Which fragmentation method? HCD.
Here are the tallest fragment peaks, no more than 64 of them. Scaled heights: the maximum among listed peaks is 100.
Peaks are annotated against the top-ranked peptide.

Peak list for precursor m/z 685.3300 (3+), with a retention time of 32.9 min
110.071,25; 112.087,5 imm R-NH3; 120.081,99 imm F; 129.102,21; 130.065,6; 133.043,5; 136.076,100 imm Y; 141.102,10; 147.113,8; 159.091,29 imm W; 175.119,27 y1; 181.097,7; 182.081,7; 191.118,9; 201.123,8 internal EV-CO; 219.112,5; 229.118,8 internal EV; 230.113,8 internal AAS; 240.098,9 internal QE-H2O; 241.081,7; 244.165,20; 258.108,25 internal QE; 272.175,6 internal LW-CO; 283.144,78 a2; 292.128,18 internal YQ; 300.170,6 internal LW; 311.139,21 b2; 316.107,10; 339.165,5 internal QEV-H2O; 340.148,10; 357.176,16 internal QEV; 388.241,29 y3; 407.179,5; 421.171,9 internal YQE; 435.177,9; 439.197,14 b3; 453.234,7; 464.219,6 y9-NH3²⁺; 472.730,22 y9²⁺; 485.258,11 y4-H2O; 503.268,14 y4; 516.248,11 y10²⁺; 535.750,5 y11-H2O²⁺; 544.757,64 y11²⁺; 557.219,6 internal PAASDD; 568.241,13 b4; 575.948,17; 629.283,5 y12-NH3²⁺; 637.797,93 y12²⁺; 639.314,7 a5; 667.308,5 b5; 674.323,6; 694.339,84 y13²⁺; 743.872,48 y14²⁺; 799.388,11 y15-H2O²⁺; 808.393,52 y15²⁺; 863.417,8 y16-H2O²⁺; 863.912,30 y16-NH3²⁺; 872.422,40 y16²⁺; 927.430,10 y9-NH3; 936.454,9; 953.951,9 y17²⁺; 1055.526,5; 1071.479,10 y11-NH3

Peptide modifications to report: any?
No modification to report.

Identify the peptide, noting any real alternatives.
* FYQEVLWGSPAASDDGRR: 99%

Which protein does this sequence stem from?
Inter-alpha-trypsin inhibitor heavy chain H4 (ITIH4, Q14624), residues 878 to 895.

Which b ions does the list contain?
b2, b3, b4 and b5.

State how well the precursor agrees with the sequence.
The calculated m/z equals 685.3291; accordingly, the error equals +1.4 ppm.